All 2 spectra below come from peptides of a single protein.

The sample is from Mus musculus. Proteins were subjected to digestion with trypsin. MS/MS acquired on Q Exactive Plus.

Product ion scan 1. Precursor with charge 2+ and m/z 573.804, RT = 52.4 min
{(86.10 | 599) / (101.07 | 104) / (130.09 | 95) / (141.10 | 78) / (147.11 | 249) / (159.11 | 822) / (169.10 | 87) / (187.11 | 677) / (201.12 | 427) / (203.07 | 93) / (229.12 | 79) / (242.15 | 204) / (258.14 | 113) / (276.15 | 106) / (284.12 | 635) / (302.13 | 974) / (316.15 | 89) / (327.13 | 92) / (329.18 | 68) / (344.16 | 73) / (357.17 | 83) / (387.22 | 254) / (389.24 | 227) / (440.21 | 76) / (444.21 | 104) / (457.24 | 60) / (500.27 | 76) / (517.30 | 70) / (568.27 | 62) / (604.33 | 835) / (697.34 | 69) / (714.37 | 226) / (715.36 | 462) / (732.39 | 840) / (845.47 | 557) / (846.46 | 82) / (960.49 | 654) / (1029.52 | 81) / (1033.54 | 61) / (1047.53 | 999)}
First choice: VSDIQSQLEK
Confidence in the match: confident
Peaks accounted for:
{(86.10 | 599) [imm L/I] / (101.07 | 104) [imm Q] / (130.09 | 95) [y1-NH3] / (141.10 | 78) [?] / (147.11 | 249) [y1] / (159.11 | 822) [a2] / (169.10 | 87) [b2-H2O] / (187.11 | 677) [b2] / (201.12 | 427) [int(DI-CO)] / (203.07 | 93) [int(SD)] / (229.12 | 79) [int(DI)] / (242.15 | 204) [int(IQ)] / (258.14 | 113) [y2-H2O] / (276.15 | 106) [y2] / (284.12 | 635) [b3-H2O] / (302.13 | 974) [b3] / (316.15 | 89) [int(SDI)] / (327.13 | 92) [?] / (329.18 | 68) [int(IQS)] / (344.16 | 73) [int(QSQ)] / (357.17 | 83) [int(DIQ)] / (387.22 | 254) [?] / (389.24 | 227) [y3] / (440.21 | 76) [?] / (444.21 | 104) [int(SDIQ)] / (457.24 | 60) [int(IQSQ)] / (500.27 | 76) [y4-NH3] / (517.30 | 70) [y4] / (568.27 | 62) [?] / (604.33 | 835) [y5] / (697.34 | 69) [?] / (714.37 | 226) [y6-H2O] / (715.36 | 462) [y6-NH3] / (732.39 | 840) [y6] / (845.47 | 557) [y7] / (846.46 | 82) [?] / (960.49 | 654) [y8] / (1029.52 | 81) [y9-H2O] / (1033.54 | 61) [?] / (1047.53 | 999) [y9]}

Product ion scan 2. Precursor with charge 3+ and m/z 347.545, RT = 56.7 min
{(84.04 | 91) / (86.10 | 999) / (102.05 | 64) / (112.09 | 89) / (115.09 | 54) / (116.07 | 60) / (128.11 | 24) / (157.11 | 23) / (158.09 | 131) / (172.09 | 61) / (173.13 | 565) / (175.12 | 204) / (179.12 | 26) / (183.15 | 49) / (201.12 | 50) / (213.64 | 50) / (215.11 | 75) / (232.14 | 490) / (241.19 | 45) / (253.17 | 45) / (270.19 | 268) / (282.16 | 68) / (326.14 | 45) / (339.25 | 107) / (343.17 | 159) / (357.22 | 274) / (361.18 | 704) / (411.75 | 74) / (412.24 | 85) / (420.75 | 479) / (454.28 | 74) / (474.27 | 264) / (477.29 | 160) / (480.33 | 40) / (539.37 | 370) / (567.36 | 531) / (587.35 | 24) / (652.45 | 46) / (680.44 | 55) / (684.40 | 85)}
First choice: SIRPLLEGR
Confidence in the match: confident
Peaks accounted for:
{(84.04 | 91) [imm E-H2O] / (86.10 | 999) [imm L/I] / (102.05 | 64) [imm E] / (112.09 | 89) [imm R-NH3] / (115.09 | 54) [?] / (116.07 | 60) [?] / (128.11 | 24) [?] / (157.11 | 23) [y1-H2O] / (158.09 | 131) [y1-NH3] / (172.09 | 61) [y3-H2O^2] / (173.13 | 565) [a2] / (175.12 | 204) [y1] / (179.12 | 26) [b3^2] / (183.15 | 49) [?] / (201.12 | 50) [b2] / (213.64 | 50) [?] / (215.11 | 75) [y2-NH3] / (232.14 | 490) [y2] / (241.19 | 45) [?] / (253.17 | 45) [?] / (270.19 | 268) [?] / (282.16 | 68) [?] / (326.14 | 45) [?] / (339.25 | 107) [?] / (343.17 | 159) [y3-H2O] / (357.22 | 274) [b3] / (361.18 | 704) [y3] / (411.75 | 74) [y7-H2O^2] / (412.24 | 85) [y7-NH3^2] / (420.75 | 479) [y7^2] / (454.28 | 74) [b4] / (474.27 | 264) [y4] / (477.29 | 160) [y8^2] / (480.33 | 40) [int(IRPL)] / (539.37 | 370) [a5] / (567.36 | 531) [b5] / (587.35 | 24) [y5] / (652.45 | 46) [a6] / (680.44 | 55) [b6] / (684.40 | 85) [y6]}

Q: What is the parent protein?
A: ATP-dependent RNA helicase DDX18 (Ddx18, Q8K363).

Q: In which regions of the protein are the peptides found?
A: SIRPLLEGR (199-207), VSDIQSQLEK (548-557).

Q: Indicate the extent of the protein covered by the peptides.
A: Coverage by residue: 19 of 660 (3%).